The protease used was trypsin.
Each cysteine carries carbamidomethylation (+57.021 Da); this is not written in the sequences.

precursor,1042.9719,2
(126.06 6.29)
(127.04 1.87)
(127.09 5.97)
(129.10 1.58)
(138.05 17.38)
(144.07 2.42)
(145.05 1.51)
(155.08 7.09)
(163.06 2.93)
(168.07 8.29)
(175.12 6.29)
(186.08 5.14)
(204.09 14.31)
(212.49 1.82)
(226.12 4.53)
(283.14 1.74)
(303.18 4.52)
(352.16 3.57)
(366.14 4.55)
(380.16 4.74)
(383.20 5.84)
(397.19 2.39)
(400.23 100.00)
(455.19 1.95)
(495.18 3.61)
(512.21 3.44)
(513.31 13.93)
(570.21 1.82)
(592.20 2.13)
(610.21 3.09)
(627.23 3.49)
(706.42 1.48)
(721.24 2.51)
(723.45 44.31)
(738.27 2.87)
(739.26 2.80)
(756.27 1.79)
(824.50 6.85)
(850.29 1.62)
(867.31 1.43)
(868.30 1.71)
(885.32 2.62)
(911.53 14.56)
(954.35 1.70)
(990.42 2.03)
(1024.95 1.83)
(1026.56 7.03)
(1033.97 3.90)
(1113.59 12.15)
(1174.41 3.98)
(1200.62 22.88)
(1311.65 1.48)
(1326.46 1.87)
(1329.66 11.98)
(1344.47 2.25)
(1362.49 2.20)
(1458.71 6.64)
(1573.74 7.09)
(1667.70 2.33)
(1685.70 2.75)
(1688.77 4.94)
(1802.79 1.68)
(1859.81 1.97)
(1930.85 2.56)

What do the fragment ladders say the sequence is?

A precursor at m/z 1042.9719 with charge 2+ means a neutral mass of 2083.929 Da.

y ions: C-terminus first, starting mass water plus a proton (19.018):
y1 175.12: +156.10 = R
y? 303.18: +128.06 = a gap that could be Q, or A + G
y? 400.23: +97.05 = P
y? 513.31: +113.08 = L/I
y? 723.45: +210.14 = a gap that could be L/I + P
y? 824.50: +101.05 = T
y? 911.53: +87.03 = S
y? 1026.56: +115.03 = D
y? 1113.59: +87.03 = S
y? 1200.62: +87.03 = S
y? 1329.66: +129.04 = E
y? 1458.71: +129.05 = E
y? 1573.74: +115.03 = D
y? 1688.77: +115.03 = D
y? 1802.79: +114.02 = N
y? 1859.81: +57.02 = G
y? 1930.85: +71.04 = A
Gap from the last y ion to MH+: 154.09 = a gap that could be G + P

b ions: N-terminus first, starting mass one proton (1.007):
b2 155.08: +154.07 = a gap that could be G + P
b3 226.12: +71.04 = A
b4 283.14: +57.02 = G
b5 397.19: +114.05 = N
b6 512.21: +115.02 = D
b7 627.23: +115.02 = D
b8 756.27: +129.04 = E
b9 885.32: +129.05 = E
b? 1174.41: +289.09 = a gap that could be C(+57.02) + E
b? 1362.49: +188.08 = a gap that could be G + M, or S + T
b? 1685.70: +323.21 = a stretch that the mass alone does not identify

Sequence with mass gaps: [154.07 Da]AGNDDEESSDST[210.14 Da]LP[128.06 Da]R. Any L could be I.

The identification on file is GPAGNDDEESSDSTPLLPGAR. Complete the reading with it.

154.07 = GP (calculated 154.074)
210.14 = PL (calculated 210.137)
128.06 = GA (calculated 128.059)
Total: 2083.929 Da calculated, 2083.929 Da from the precursor.

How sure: very high
Ions assigned:
a2+	127.09
b2+	155.08
y1+	175.12
b3+	226.12
b4+	283.14
y3+	303.18
b5-NH3+	380.16
y4-NH3+	383.20
b5+	397.19
y4+	400.23
internal PAGND	455.19
b6-NH3+	495.18
b6+	512.21
y5+	513.31
internal PAGNDD	570.21
b7-NH3+	610.21
b7+	627.23
y7-NH3+	706.42
y7+	723.45
b8-H2O+	738.27
b8-NH3+	739.26
b8+	756.27
y8+	824.50
b9-H2O+	867.31
b9-NH3+	868.30
b9+	885.32
y9+	911.53
b10-H2O+	954.35
y10+	1026.56
precursor-H2O++	1033.97
y11+	1113.59
b12+	1174.41
y12+	1200.62
y13-H2O+	1311.65
y13+	1329.66
b14-H2O+	1344.47
b14+	1362.49
y14+	1458.71
y15+	1573.74
b17-H2O+	1667.70
b17+	1685.70
y16+	1688.77
y17+	1802.79
y18+	1859.81
y19+	1930.85